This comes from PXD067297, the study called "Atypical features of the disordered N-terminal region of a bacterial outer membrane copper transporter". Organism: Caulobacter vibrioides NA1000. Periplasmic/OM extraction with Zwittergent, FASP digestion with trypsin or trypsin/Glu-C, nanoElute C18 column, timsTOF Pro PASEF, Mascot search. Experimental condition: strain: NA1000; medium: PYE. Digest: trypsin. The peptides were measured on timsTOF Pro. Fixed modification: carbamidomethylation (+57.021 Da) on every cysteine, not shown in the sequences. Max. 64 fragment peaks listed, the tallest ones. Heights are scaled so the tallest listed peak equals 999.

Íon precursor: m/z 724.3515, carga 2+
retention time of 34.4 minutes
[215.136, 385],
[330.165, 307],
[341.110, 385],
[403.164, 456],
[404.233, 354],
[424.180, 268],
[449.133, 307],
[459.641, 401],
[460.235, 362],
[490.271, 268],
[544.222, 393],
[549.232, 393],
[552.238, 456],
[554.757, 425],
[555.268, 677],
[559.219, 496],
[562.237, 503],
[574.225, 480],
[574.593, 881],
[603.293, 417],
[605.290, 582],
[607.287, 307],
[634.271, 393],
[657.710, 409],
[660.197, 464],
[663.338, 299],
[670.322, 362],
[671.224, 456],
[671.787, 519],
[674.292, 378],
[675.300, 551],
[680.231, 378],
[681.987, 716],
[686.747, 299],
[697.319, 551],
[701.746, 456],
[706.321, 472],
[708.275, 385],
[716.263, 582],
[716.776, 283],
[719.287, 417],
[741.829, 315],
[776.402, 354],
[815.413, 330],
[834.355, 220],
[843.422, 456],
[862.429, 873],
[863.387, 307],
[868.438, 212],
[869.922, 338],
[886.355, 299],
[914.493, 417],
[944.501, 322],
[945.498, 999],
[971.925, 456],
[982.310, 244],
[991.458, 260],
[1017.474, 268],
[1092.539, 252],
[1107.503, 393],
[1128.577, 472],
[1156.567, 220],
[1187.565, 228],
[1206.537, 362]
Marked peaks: {"y4": 490.271, "y5 +D": 605.290, "y8 +SGL": 862.429, "y9 +E": 991.458, "y11^2 +VD": 603.293, "b8": 843.422, "y11-H2O": 1187.565, "a2": 215.136}
Rank 1: LEVDESGLDSLDR
Posterior probability: 90%
Elemental formula: C59H98N16O26; Matched intensity: 13%; Bond coverage: 5 of 12; Protein: Holliday junction branch migration complex subunit RuvB (ruvB, B8H454); Organism: Caulobacter vibrioides; Order taken from the database: L1-E2, V3-D4, S6-L8, S10-R13